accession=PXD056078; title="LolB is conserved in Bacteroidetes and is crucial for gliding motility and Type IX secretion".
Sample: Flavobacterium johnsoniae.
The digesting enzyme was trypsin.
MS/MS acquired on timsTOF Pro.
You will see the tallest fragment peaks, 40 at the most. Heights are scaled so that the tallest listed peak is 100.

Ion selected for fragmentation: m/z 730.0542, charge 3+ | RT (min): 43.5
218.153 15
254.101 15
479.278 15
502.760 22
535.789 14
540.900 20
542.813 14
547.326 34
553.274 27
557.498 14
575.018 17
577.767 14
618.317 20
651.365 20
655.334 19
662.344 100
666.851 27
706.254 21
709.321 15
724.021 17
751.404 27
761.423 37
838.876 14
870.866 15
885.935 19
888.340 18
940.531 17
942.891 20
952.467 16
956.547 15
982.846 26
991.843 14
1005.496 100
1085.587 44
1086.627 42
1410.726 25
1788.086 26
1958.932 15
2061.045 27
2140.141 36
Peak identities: 547.326 y5, 761.423 y7 +VD, 1005.496 y9 +DE, 542.813 b9++, 1410.726 b12-NH3
Peptide matches: {"MLEKLEIVQVDEVDTSALR": "90%"}
Mods: none; Molecular formula: C94H162N24O33S; Calculated mass: 2187.1457 Da; Precursor mass error: -2.2 ppm; Matched intensity: 21%; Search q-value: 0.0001; Observed mass: 2187.141 Da